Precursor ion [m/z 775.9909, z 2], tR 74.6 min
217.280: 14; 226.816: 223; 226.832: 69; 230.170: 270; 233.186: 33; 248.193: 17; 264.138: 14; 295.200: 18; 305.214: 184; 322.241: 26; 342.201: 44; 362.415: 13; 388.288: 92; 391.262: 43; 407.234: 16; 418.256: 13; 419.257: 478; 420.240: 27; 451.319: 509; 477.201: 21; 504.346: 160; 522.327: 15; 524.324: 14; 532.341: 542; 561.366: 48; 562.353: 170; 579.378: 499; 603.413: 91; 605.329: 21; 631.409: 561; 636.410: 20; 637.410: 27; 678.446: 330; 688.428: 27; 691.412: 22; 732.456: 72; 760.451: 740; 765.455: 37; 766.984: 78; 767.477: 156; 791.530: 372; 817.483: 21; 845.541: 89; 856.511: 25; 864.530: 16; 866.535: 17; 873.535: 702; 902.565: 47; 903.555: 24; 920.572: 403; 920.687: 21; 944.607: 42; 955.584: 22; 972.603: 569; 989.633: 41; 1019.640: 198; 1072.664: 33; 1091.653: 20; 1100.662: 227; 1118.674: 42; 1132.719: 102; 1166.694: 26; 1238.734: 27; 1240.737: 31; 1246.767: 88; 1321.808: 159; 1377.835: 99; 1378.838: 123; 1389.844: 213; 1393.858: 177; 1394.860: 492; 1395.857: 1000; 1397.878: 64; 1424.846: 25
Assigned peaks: 451.319: y1 +K[TMTpro]; 579.378: y2 +Q; 678.446: y3 +V; 791.530: y4 +L; 920.572: y5 +E; 1019.640: y6 +V; 1132.719: y7 +L; 419.257: b1 +[TMTpro]-N; 532.341: b2 +L; 631.409: b3 +V; 760.451: b4 +E; 873.535: b5 +L; 972.603: b6 +V; 1100.662: b7 +Q; 561.366: y2-H2O; 562.353: y2-NH3; 902.565: y5-H2O; 856.511: b5-NH3; 955.584: b6-NH3; 391.262: a1; 504.346: a2; 603.413: a3; 732.456: a4; 845.541: a5; 944.607: a6; 1072.664: a7; 766.984: prec-H2O²⁺; 767.477: prec-NH3²⁺; 342.201: internal-LVE; 305.214: cleaved tag
Candidates:
* [TMTpro]-NLVELVQK[TMTpro], 99%
Formula: C58[13C]14H125N13[15N]4O19; Share of listed intensity explained: 67%; Backbone bonds with an ion: 7 of 7; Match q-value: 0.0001; Residues the ladder does not order: none

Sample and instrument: Digest: trypsin. Tandem mass spectra were obtained on Orbitrap Fusion Lumos.